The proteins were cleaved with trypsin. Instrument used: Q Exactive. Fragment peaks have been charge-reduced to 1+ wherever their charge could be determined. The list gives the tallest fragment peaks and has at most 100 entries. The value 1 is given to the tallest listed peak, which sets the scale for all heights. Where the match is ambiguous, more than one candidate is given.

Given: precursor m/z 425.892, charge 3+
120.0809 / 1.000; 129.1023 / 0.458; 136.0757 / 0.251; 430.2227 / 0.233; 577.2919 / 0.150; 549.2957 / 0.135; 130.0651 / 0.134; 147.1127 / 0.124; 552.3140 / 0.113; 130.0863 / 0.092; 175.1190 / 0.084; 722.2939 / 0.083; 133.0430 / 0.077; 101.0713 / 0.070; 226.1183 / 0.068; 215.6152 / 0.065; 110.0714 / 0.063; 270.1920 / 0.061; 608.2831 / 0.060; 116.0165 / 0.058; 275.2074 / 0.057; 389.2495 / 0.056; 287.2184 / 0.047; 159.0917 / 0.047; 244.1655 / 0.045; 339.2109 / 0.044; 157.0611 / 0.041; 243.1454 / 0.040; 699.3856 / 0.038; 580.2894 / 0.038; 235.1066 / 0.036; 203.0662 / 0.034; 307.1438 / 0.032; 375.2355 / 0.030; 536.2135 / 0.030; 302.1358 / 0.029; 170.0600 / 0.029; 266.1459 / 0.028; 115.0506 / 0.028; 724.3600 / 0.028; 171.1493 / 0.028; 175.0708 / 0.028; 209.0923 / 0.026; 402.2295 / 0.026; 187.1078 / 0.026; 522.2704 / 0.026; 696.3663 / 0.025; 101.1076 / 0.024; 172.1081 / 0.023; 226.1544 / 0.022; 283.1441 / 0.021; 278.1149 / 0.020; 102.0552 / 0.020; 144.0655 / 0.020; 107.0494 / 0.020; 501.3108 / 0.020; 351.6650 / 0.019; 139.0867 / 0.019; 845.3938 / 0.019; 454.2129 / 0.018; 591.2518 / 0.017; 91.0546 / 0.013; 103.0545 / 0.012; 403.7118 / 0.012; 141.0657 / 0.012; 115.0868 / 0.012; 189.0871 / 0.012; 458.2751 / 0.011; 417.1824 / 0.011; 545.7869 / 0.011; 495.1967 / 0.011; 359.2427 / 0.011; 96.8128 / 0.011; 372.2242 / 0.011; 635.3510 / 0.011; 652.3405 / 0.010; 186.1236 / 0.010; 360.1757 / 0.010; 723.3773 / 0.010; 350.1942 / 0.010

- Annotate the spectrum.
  [(101.1076, "imm K"), (120.0809, "imm F"), (129.1023, "y(1)-H2O+"), (130.0863, "y(1)-NH3+"), (133.0430, "imm C(cam)"), (136.0757, "imm Y"), (147.1127, "y(1)+"), (215.6152, "b(3)++"), (243.1454, "NK internal"), (270.1920, "b(2)+"), (275.2074, "y(2)+"), (278.1149, "YN internal"), (350.1942, "y(5)++"), (372.2242, "y(3)-NH3+"), (389.2495, "y(3)+"), (402.2295, "a(3)+"), (430.2227, "b(3)+"), (549.2957, "a(4)+"), (552.3140, "y(4)+"), (577.2919, "b(4)+"), (696.3663, "a(5)+"), (699.3856, "y(5)+"), (724.3600, "b(5)+")]

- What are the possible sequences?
    RLC(+57.02)FFYNKK, 99%

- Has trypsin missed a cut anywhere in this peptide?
  Total missed: 2 (after R1 and K8).

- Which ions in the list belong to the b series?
  b2, b3, b4 and b5.

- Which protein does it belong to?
  Afamin (AFM, P43652), residues 122 to 130.

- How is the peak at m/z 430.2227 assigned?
  Identity of m/z 430.2227: b(3)+ - the first 3 residues (RLC), charge 1+.